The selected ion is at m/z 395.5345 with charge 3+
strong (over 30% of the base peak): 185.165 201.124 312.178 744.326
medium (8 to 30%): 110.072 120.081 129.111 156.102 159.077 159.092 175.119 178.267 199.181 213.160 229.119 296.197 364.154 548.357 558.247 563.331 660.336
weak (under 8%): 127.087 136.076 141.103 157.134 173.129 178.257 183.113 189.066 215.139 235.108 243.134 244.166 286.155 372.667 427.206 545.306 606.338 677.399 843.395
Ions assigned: 201.124 = a2, 312.178 = y2, 744.326 = y5, 185.165 = int(IV-CO), 364.154 = y5-NH3^2, 175.119 = y1, 159.092 = W immonium, 558.247 = y4, 110.072 = H immonium, 229.119 = b2, 213.160 = int(IV), 372.667 = y5^2, 427.206 = y3, 843.395 = y6, 286.155 = int(VW)
Rank 1: DIIVWMDHR
Confidence: secure
Not ruled out: -
Modified residues: none
Chemical formula: C53H81N15O14S
Share of listed intensity explained: 65%
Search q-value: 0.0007
Source protein: L-ribulokinase protein (rtlK, Q2K6L9)
Protein positions: 115-123
Protein's organism: Rhizobium etli
Residues the ladder does not order: D1-I2

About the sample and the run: Source organism: Rhizobium etli CFN 42. The sample: strain: CFN42; material: free-living cells; setting: free-living culture; time: 6 h growth; medium: minimal medium with ammonium chloride and succinate. Digestion protease: trypsin. The instrument was LTQ, and the fragmentation method was HCD.